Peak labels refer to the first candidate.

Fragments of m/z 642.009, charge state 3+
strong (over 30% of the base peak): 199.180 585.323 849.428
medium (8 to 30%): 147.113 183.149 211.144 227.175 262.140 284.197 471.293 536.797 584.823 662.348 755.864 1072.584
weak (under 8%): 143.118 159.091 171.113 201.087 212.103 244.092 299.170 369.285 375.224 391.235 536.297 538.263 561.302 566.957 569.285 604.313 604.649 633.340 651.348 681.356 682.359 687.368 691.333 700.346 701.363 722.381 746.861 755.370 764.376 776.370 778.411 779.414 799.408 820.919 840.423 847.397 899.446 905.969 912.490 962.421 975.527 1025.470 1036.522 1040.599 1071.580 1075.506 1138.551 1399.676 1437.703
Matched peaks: 147.113 (y1 +K) | 262.140 (y2 +D) | 375.224 (y3 +I) | 561.302 (y4 +W) | 662.348 (y5 +T) | 799.408 (y6 +H) | 912.490 (y7 +L) | 1399.676 (y11) | 700.346 (y11++) | 764.376 (y12++ +Q) | 820.919 (y13++ +L) | 849.428 (y14++ +G) | 905.969 (y15++ +I) | 604.313 (y15+++) | 227.175 (b2 +LI) | 284.197 (b3 +G) | 682.359 (b12++) | 755.370 (y12-H2O++) | 755.864 (y12-NH3++) | 840.423 (y14-H2O++) | 199.180 (a2) | 143.118 (internal-IG-CO) | 171.113 (internal-IG) | 244.092 (internal-QD) | 299.170 (internal-GLQ) | 159.091 (W immonium) | 604.649 (y15+++ M+1)
Rank 1: LIGLQDEDKLHTWIDK (99%)
Chemical formula: C87H138N22O27
Calculated monoisotopic mass: 1923.0102 Da
Protein's organism: Psylliodes chrysocephalus

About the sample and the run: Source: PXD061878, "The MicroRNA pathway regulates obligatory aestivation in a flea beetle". In terms of species, the sample is from Psylliodes chrysocephalus. Sample details: material: whole body, adult females (pool of 4). The enzyme used for digestion was trypsin. For these measurements the instrument was Q Exactive and fragmentation was done by HCD.